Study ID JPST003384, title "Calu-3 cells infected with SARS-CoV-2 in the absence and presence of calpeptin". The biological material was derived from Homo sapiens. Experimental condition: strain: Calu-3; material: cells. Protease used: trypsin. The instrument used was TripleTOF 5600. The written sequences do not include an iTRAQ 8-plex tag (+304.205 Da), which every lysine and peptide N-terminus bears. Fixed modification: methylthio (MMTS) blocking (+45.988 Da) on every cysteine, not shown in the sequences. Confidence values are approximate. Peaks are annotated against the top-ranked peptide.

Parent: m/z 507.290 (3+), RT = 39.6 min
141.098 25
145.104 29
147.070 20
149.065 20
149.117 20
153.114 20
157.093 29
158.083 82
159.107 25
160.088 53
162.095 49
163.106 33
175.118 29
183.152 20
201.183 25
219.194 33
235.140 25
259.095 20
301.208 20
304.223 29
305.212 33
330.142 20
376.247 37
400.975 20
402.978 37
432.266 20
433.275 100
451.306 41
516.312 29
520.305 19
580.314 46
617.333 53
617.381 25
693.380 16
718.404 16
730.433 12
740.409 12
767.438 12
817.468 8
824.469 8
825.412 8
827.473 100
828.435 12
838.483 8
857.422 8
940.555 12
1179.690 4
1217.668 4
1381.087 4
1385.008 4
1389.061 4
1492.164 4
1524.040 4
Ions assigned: 175.118 is y1, 305.212 is tag ion, 330.142 is int. NTN, 433.275 is b1, 580.314 is b2, 617.333 is y5, 693.380 is b3, 730.433 is y6, 827.473 is y7, 940.555 is y8
Possible peptides:
1. QM[Oxidation]LPLNTNIR	near certain
Modified residues: oxidation on M2; Molecular formula: C58[13C]7H114N19[15N]O19S; Theoretical neutral mass: 1518.8495 Da; Share of listed intensity explained: 31%; Bonds covered: 6 of 9; From protein: Exportin-1 (XPO1, O14980); Taxon: Homo sapiens; Precursor neutral mass: 1518.848 Da